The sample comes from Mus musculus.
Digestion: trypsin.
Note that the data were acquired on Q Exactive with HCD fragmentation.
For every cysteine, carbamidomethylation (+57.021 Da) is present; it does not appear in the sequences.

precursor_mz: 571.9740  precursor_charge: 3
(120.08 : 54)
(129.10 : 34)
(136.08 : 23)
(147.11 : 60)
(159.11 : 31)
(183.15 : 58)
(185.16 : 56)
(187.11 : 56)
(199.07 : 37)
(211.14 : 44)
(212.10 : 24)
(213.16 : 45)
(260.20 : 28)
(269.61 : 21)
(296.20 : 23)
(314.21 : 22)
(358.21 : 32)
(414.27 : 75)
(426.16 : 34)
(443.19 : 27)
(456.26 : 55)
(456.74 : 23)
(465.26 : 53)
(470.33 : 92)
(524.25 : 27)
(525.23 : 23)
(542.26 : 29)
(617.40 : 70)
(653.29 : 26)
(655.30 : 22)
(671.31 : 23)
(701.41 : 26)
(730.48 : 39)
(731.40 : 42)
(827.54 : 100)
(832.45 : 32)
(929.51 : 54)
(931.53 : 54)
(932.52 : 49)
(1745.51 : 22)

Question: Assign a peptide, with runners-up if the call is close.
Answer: QEQGVESEPLFPILK
Estimated confidence: 0.99
Close rivals: n/a

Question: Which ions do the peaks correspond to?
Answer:
* 120.08 = immonium F
* 129.10 = y1-H2O
* 147.11 = y1
* 183.15 = int PL-CO
* 211.14 = int PL
* 260.20 = y2
* 358.21 = int PLF
* 414.27 = y7++
* 426.16 = b4-NH3
* 443.19 = b4
* 470.33 = y4
* 524.25 = b5-H2O
* 525.23 = b5-NH3
* 542.26 = b5
* 617.40 = y5
* 653.29 = b6-H2O
* 730.48 = y6
* 827.54 = y7

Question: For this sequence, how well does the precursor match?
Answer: m/z (calc) = 571.9734; error = +1.0 ppm.

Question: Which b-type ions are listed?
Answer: b4 and b5.